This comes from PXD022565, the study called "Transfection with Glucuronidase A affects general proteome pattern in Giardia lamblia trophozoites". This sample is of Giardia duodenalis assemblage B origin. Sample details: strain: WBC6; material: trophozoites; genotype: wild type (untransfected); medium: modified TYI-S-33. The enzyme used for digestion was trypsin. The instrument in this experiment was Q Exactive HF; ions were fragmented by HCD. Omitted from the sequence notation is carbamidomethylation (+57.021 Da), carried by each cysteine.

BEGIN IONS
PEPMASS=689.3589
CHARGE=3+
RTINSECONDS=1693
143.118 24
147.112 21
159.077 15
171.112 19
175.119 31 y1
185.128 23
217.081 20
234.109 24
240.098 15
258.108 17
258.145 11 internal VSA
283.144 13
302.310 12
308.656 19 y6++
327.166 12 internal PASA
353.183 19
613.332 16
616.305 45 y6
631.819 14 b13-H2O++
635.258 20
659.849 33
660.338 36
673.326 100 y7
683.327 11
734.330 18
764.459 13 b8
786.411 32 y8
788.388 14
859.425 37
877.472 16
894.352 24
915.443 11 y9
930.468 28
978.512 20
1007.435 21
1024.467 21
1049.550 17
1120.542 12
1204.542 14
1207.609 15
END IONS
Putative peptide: KLPASAPVSANDELGPGDTAR [0.90]
Formula: C87H144N26O32 | Monoisotopic mass: 2065.0440 Da | Mass error: +5.3 ppm | Matched intensity: 32% | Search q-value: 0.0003 | Measured neutral mass: 2065.055 Da | Order taken from the database: K1-V8, S9-D12, P16-A20
Looks chimeric with: TDLVTHNDQLAAQNEELR (3+, m/z 689.67): 217.081 (b2), 788.388 (y6), 859.425 (y7), 930.468 (y8), 1024.467 (b9)